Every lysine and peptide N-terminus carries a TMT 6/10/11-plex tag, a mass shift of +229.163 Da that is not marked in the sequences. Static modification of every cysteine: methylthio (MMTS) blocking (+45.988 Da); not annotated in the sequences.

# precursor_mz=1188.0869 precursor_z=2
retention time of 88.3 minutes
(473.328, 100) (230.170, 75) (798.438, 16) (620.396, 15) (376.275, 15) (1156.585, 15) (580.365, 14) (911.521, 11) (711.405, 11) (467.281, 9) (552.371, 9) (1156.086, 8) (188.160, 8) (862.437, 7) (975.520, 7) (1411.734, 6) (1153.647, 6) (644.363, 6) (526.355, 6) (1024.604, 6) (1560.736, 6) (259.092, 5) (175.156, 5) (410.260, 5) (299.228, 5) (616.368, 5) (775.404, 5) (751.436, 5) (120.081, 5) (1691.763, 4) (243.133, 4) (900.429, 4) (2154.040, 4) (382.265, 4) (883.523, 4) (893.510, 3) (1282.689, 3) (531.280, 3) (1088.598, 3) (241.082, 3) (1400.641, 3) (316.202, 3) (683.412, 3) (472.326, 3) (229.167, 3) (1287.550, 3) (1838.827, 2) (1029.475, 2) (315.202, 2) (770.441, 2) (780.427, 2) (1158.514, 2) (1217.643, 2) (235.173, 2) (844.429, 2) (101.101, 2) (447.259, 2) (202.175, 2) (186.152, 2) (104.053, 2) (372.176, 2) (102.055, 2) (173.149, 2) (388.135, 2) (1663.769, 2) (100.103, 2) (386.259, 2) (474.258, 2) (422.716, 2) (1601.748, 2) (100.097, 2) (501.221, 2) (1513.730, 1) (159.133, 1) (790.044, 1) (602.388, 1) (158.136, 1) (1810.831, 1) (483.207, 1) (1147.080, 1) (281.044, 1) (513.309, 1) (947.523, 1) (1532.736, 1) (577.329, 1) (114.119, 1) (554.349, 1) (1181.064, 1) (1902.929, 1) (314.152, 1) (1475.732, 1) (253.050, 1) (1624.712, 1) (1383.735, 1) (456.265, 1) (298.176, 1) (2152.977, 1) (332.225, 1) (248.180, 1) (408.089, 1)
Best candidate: PM(+15.99)GIMSILEEECMFPK (confidence 75%); P(+15.99)MGIMSILEEECMFPK (confidence 25%)
Positional isomers that this scan does not fully resolve.
Neutral mass: 2374.159 Da
Matched peaks under the best match:
- 473.328: y2
- 230.170: cleaved tag
- 798.438: b6-CH4SO
- 620.396: y3
- 376.275: y1
- 1156.585: precursor-CH4SO²⁺ 13C
- 580.365: b4-CH4SO
- 911.521: b7-CH4SO
- 711.405: b5-CH4SO
- 467.281: b3-CH4SO
- 1156.086: precursor-CH4SO²⁺
- 862.437: b6
- 975.520: b7
- 1411.734: b11-CH4SO
- 1153.647: b9-CH4SO
- 644.363: b4
- 1024.604: b8-CH4SO
- 1560.736: b12-CH4SO
- 410.260: b2-CH4SO
- 299.228: a1
- 616.368: a4
- 775.404: b5
- 751.436: y4
- 120.081: imm F
- 1691.763: b13-CH4SO
- 900.429: y5
- 1282.689: b10-CH4SO
- 531.280: b3
- 1088.598: b8
- 1400.641: y9
- 1287.550: y8
- 1838.827: b14-CH4SO
- 1029.475: y6
- 1158.514: y7
- 1217.643: b9
- 844.429: b6-H2O
- 104.053: imm M
- 372.176: internal LEE
- 102.055: imm E
- 388.135: internal EEE
- 474.258: b2
- 501.221: internal LEEE
- 1513.730: y10
- 602.388: y3-H2O
- 947.523: a7
- 1475.732: b11
- 408.089: internal EEC

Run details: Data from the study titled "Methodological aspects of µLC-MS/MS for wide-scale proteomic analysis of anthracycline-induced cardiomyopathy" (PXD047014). Species: Oryctolagus cuniculus. Sample conditions: strain: New Zealand White; material: left ventricular myocardium; tmt channels: daunorubicin-treated and saline control, 3 animals each. The sample was digested using trypsin. For these measurements the instrument was Q Exactive and fragmentation was done by HCD.